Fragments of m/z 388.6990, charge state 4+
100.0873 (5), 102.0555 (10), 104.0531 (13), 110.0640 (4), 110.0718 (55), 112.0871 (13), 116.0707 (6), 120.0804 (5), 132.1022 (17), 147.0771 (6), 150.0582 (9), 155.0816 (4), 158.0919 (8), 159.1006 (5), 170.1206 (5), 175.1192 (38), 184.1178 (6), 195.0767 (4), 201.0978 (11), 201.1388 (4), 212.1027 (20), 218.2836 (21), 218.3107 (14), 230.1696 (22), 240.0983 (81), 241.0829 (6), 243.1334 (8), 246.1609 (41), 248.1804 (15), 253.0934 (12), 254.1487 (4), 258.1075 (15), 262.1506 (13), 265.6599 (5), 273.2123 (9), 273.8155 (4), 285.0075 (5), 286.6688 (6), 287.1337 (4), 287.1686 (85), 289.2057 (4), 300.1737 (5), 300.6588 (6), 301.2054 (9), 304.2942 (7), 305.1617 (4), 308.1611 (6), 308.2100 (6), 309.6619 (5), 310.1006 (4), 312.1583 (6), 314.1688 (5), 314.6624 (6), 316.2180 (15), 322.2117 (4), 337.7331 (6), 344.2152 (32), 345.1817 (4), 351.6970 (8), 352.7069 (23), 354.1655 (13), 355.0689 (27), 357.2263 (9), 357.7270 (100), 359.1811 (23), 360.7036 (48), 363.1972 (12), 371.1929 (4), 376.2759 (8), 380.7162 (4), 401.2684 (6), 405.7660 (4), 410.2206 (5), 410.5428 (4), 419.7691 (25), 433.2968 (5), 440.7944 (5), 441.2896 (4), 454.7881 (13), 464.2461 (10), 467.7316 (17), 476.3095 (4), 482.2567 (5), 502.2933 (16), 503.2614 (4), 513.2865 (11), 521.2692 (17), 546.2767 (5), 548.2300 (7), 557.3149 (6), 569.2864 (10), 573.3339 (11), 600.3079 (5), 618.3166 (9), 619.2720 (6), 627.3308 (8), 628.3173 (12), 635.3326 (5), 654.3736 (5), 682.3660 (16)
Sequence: [+229.1629]-HDSLHDPGTTSR, very strong
Monoisotopic mass: 1550.7640 Da | Matched intensity: 23% | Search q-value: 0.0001 | Taxon: Rattus norvegicus | Measured neutral mass: 1550.767 Da | Order not shown by the fragments: none
Assignments:
imm. H: 110.0718
y1: 175.1192
tag ion: 230.1696
y5: 521.2692
b6^2+: 467.7316
b4: 682.3660
imm. R-17: 112.0871
y2: 262.1506
y3: 363.1972
y4: 464.2461
b3: 569.2864
y6: 618.3166
y1-17: 158.0919
b1^2+: 184.1178
y6-18^2+: 300.6588
b6^3+: 312.1583
b2: 482.2567
a4: 654.3736
y6-18: 600.3079
b5^2+: 410.2206
y6^2+: 309.6619
y5-18: 503.2614
b5^3+: 273.8155
y3-18: 345.1817

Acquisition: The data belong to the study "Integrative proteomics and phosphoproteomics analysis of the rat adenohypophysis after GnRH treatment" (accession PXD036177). The sample derives from Rattus norvegicus. Experimental condition: material: adenohypophysis; multiplexed conditions: negative control and GnRH (gonadorelin) treated. Digestion protease: trypsin. The measurements used Q Exactive HF as the mass spectrometer and HCD for fragmentation.